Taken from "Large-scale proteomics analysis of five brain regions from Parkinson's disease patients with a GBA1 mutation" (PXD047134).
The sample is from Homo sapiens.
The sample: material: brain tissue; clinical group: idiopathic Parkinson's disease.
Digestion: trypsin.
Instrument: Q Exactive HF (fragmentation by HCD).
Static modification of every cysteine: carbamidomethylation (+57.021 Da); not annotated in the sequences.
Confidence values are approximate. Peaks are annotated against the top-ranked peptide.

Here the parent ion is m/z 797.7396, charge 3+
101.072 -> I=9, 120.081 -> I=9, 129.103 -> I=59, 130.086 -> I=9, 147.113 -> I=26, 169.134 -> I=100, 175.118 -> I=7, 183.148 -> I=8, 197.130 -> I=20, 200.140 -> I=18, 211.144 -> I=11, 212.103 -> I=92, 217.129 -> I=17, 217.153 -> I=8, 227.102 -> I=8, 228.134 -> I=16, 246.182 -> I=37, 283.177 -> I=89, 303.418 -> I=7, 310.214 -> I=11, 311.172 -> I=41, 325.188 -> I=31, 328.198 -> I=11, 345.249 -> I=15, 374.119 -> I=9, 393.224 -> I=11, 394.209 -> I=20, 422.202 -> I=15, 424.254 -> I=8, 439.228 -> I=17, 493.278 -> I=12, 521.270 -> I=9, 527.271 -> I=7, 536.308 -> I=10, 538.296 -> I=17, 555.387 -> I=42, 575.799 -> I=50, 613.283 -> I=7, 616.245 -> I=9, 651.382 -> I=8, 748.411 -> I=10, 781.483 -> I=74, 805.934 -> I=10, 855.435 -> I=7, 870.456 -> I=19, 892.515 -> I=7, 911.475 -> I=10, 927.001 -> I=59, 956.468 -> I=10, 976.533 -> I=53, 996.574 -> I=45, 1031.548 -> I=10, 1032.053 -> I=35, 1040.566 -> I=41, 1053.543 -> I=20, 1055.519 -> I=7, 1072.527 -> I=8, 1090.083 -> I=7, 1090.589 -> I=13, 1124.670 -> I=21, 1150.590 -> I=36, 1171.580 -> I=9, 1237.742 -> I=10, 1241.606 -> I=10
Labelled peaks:
120.081 immonium F
175.118 y(1)
200.140 b(2)
311.172 y(5)²⁺
393.224 y(3)
527.271 y(9)²⁺
575.799 y(10)²⁺
855.435 y(7)
911.475 b(9)
956.468 y(8)
1053.543 y(9)
1150.590 y(10)
1241.606 b(12)
Best match: AKVPADTEVVCAPPTAYIDFAR
How sure: probable, 90%
Formula: C107H167N27O33S; Precursor error: +1.2 ppm; Explained intensity: 16%; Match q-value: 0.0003; Species: Homo sapiens; Peptide ends: one end was not made by the enzyme